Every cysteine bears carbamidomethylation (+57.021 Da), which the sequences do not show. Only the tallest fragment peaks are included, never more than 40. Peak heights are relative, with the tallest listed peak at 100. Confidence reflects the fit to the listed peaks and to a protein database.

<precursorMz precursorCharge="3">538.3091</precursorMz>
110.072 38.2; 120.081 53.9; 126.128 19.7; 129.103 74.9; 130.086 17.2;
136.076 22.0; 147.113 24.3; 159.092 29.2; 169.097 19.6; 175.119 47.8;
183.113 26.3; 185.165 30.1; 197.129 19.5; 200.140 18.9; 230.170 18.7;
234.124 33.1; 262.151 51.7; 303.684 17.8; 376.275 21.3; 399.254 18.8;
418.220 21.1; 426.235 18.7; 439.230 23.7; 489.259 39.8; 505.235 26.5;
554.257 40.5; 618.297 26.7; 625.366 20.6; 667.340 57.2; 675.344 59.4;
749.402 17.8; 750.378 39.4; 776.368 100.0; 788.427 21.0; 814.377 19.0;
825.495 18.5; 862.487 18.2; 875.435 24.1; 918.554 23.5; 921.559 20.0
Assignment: RKELNALIGLAGDSR
How sure: 90%
Modified residues: none
Elemental formula: C68H121N23O22
Monoisotopic mass: 1611.9057 Da
Precursor mass error: -0.1 ppm
Share of listed intensity explained: 20%
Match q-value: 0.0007
Precursor neutral mass: 1611.905 Da
Assignments: 175.119 y1; 262.151 y2; 505.235 y5; 675.344 y7; 788.427 y8; 825.495 b7; 921.559 b8-NH3
Probably mixed in: AKPVTQIVSAEAWGR/3 at m/z 538.30, with 200.140 b2; 418.220 y3; 489.259 y4; 618.297 y5; 625.366 b6; 776.368 y7; 875.435 y8

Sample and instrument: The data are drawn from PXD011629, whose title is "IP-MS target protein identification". Recorded for this sample: material: SDS-PAGE gel band of immunoprecipitate; treatment: immunoprecipitation with monoclonal antibody; extract: antibody pull-down, in-gel digest. The digesting enzyme was trypsin. The experiment used HCD for fragmentation.